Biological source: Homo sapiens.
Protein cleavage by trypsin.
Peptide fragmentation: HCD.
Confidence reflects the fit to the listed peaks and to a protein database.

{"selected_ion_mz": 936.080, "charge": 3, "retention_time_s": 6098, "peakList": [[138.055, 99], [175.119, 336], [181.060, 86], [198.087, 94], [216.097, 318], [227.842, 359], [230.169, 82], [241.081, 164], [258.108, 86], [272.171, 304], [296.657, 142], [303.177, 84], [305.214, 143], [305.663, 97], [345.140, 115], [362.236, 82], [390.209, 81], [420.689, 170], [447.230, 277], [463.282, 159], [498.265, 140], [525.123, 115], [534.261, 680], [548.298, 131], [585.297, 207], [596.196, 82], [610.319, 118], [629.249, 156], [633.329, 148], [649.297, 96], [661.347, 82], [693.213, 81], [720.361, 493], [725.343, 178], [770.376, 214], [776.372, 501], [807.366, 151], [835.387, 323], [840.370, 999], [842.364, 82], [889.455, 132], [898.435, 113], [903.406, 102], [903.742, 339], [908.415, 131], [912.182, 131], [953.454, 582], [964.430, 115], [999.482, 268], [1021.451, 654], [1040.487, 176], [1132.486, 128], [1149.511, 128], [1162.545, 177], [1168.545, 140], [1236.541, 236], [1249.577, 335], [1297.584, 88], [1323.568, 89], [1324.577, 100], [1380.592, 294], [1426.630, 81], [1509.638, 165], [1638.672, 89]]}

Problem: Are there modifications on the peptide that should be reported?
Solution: Yes, list a TMTpro tag on the N-terminus and oxidation on M3.

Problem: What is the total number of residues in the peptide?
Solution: Residues: 24.

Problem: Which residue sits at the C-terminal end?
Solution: R, that is, arginine.

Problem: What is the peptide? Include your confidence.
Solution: [+304.2071]-GTM[+15.9949]DDISQEEGSSQGEDSVSGSQR, 99%

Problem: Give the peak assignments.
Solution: 175.119 (y1), 303.177 (y2), 390.209 (y3), 447.230 (y4), 534.261 (y5), 633.329 (y6), 720.361 (y7), 835.387 (y8), 964.430 (y9), 1021.451 (y10), 1149.511 (y11), 1236.541 (y12), 1323.568 (y13), 1380.592 (y14), 1509.638 (y15), 1638.672 (y16), 362.236 (b1), 463.282 (b2), 610.319 (b3), 725.343 (b4), 840.370 (b5), 953.454 (b6), 1040.487 (b7), 1168.545 (b8), 1297.584 (b9), 1426.630 (b10), 1132.486 (y11-NH3), 661.347 (b4-CH4SO), 776.372 (b5-CH4SO), 889.455 (b6-CH4SO), 198.087 (int(SQ-H2O)), 216.097 (int(SQ)), 258.108 (int(QE)), 345.140 (int(SQE)), 305.214 (intact tag), 1324.577 (y13 iso1)

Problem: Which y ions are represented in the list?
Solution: y1, y2, y3, y4, y5, y6, y7, y8, y9, y10, y11, y12, y13, y14, y15 and y16.

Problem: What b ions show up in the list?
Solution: b1, b2, b3, b4, b5, b6, b7, b8, b9 and b10.

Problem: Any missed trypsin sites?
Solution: None were missed.

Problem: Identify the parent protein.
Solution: Structural maintenance of chromosomes protein 1A (SMC1A, Q14683), residues 945 to 968.